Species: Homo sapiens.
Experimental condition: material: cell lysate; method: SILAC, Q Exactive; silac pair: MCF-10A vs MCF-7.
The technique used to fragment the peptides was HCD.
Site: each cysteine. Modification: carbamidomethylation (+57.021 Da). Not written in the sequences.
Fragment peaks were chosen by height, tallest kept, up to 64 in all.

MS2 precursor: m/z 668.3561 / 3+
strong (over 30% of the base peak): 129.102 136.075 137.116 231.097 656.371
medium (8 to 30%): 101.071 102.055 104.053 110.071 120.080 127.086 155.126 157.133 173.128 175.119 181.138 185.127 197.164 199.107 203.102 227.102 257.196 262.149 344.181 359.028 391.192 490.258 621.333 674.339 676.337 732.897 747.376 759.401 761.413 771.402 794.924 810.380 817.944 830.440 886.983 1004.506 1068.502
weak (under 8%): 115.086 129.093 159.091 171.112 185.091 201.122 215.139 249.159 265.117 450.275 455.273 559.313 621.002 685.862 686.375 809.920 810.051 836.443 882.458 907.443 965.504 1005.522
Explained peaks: 175.12 = y1, 559.31 = y5, 656.37 = y6, 771.40 = y7, 759.40 = y13²⁺, 794.92 = y14²⁺, 830.44 = y15²⁺, 886.98 = y16²⁺, 231.10 = b2, 344.18 = b3, 882.46 = y8-NH3, 203.10 = a2, 101.07 = imm. Q, 102.06 = imm. E, 120.08 = imm. F
Proposed peptides: {"TELAAFTKNQKDPGVLDR": "99%"}
Mods: none; Elemental formula: C87H143N25O29; Calculated mass: 2002.0484 Da; Mass error: -0.9 ppm; Explained intensity: 31%; Bond coverage: 8 of 17; Protein's organism: Homo sapiens; Measured neutral mass: 2002.046 Da; Stretches of unproven order: T1-E2, F6-K11, G14-D17